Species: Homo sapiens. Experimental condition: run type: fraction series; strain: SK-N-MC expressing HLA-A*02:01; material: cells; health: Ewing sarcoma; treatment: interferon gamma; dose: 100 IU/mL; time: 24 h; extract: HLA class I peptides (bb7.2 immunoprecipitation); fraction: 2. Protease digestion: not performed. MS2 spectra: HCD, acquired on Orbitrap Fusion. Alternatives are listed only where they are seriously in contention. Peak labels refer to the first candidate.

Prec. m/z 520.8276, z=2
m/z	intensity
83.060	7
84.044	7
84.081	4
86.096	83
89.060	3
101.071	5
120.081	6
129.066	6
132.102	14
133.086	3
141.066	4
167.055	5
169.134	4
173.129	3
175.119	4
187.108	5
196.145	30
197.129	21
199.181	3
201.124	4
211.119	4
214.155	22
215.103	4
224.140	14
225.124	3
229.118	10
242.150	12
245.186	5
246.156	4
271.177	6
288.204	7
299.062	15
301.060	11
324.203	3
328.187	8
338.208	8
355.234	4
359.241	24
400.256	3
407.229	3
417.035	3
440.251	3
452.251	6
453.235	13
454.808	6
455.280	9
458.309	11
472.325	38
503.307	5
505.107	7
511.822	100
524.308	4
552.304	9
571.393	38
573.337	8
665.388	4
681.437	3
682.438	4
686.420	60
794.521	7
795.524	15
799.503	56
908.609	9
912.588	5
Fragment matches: 132.102: y1+ +L, 288.204: y2+ +R, 359.241: y3+ +A, 472.325: y4+ +L, 571.393: y5+ +V, 686.420: y6+ +D, 799.503: y7+ +L, 400.256: y7++, 912.588: y8+ +L, 242.150: b2+ +QL, 355.234: b3+ +L, 455.280: b8++, 271.177: y2-NH3+, 224.140: b2-H2O+, 225.124: b2-NH3+, 338.208: b3-NH3+, 452.251: b4-H2O+, 453.235: b4-NH3+, 552.304: b5-NH3+, 665.388: b6-NH3+, 101.071: a1+, 214.155: a2+, 511.822: prec-H2O++, 187.108: DV-CO internal, 201.124: LD-CO internal, 215.103: DV internal, 229.118: LD internal, 328.187: LDV internal, 84.044: imm Q-NH3, 86.096: imm L/I
Interpretation: QLLDVLARL
Estimated confidence: almost certain, 99%
Chemical formula: C47H85N13O13 | Calculated mass: 1039.6390 Da | Cleavages seen: 8 of 8 | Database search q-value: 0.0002 | From protein: Inverted formin-2 (INF2, Q27J81) | Protein positions: 225-233 | Measured neutral mass: 1039.641 Da